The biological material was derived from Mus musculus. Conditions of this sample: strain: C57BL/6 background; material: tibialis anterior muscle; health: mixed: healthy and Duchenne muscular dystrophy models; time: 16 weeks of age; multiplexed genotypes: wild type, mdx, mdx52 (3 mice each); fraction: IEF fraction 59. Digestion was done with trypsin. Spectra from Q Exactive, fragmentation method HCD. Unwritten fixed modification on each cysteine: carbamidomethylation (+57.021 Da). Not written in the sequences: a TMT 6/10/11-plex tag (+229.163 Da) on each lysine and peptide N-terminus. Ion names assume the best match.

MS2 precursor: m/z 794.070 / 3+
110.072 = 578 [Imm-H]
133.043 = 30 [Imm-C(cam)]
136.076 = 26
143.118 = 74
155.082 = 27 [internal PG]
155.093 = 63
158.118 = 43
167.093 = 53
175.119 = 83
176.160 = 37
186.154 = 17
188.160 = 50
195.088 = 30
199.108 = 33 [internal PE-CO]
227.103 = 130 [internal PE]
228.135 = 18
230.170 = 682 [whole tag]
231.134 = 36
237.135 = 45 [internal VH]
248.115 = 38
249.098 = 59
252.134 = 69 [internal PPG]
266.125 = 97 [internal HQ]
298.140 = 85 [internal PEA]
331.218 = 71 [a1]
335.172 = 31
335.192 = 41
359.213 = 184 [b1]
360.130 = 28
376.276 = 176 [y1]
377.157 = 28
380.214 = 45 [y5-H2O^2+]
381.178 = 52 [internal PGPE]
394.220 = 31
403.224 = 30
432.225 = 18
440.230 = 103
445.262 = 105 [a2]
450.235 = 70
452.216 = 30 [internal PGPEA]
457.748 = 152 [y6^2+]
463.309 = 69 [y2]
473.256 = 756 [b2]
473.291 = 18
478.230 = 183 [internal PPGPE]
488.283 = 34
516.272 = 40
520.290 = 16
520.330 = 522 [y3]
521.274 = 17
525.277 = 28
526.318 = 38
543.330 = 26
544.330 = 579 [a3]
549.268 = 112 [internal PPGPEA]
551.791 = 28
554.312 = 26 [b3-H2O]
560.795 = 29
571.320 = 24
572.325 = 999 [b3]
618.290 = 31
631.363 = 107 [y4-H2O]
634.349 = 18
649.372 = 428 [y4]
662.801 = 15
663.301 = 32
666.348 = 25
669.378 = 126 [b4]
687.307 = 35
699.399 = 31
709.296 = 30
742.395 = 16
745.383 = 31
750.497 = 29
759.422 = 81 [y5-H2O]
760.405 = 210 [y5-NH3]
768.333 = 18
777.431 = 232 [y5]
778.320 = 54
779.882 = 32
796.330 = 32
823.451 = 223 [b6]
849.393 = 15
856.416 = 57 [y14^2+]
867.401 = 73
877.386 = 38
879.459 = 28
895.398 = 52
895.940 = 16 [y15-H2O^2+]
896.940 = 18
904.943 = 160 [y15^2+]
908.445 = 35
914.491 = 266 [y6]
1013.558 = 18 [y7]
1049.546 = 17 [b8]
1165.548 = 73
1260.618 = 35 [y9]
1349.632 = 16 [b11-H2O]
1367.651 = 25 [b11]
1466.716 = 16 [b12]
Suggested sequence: ENVPPGPEACSVHQEGSK - 99%
Molecular formula: C95[13C]8H164N26[15N]2O34S; Explained intensity: 79%; Backbone bonds with an ion: 14 of 17; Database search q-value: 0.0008; Source protein: LIM domain and actin-binding protein 1 (Lima1, Q9ERG0); Protein positions: 305-322; Organism: Mus musculus; Residues whose order the peaks leave open: P5-G6, P7-E8, C10-S11